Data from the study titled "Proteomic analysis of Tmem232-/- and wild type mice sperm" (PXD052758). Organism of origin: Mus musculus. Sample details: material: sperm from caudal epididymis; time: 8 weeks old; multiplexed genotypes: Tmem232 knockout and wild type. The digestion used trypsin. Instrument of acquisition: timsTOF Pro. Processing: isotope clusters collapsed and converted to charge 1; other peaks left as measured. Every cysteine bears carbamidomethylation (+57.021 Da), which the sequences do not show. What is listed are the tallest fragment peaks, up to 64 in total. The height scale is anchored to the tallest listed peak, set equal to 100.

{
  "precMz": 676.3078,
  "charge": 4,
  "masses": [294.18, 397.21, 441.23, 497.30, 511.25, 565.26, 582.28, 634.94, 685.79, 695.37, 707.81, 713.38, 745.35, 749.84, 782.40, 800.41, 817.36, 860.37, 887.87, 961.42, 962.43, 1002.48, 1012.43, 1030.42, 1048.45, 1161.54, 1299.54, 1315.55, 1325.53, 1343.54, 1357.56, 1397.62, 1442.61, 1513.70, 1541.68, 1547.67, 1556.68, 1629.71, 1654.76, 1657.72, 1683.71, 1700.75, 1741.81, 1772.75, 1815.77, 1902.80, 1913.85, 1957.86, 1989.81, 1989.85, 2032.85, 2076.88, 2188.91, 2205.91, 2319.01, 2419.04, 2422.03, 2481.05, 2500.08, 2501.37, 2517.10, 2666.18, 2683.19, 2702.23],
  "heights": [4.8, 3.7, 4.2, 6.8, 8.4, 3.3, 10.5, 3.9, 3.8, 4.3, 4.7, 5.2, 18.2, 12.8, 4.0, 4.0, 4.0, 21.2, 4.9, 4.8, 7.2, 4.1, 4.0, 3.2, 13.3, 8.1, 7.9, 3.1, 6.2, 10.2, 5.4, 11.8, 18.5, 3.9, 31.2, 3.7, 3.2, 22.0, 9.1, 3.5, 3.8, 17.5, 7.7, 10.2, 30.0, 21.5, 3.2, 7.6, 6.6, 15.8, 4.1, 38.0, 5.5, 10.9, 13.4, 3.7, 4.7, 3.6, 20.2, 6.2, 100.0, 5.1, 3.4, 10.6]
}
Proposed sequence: no reliable match
Measured neutral mass: 2701.202 Da